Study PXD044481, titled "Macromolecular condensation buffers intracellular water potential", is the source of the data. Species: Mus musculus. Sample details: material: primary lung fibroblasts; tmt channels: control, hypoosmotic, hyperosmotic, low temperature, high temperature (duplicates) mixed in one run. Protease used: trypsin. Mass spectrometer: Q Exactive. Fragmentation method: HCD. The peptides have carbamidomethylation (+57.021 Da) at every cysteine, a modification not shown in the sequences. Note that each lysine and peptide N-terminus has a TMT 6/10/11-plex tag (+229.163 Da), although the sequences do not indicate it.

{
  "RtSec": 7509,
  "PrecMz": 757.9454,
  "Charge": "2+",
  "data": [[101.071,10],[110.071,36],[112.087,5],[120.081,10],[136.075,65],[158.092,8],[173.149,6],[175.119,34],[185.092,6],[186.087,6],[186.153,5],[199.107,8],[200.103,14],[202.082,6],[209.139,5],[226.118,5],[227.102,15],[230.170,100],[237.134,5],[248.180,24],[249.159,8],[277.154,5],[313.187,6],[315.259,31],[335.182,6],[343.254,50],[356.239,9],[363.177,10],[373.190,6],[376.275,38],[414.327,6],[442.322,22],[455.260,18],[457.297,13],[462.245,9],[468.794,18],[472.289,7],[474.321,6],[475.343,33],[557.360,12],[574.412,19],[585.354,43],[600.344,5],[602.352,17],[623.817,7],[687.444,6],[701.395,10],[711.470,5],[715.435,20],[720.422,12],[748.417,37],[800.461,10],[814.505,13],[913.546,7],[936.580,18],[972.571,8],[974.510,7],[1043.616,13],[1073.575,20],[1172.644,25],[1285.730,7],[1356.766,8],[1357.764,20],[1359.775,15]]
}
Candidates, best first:
* LVCLVTGAPSIR: high, 99%
Modifications: only the fixed ones; Chemical formula: C64[13C]4H120N17[15N]O18S; Theoretical neutral mass: 1513.8853 Da; Precursor error: -6.0 ppm; Share of listed intensity explained: 43%; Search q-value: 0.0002; Neutral mass: 1513.876 Da; Order not fixed by the main ion series: P9-I11
Ion assignments: y1+ = 175.119, y4+ = 472.289, y6+ = 600.344, y7+ = 701.395, y8+ = 800.461, y9+ = 913.546, y10+ = 1073.575, y11+ = 1172.644, b1+ = 343.254, b2+ = 442.322, b3+ = 602.352, b4+ = 715.435, b5+ = 814.505, b7+ = 972.571, b8+ = 1043.616, y1-NH3+ = 158.092, y4-NH3+ = 455.260, a1+ = 315.259, a2+ = 414.327, a4+ = 687.444, int GAP = 226.118, int VCL = 373.190, imm. R-NH3 = 112.087, tag ion = 230.170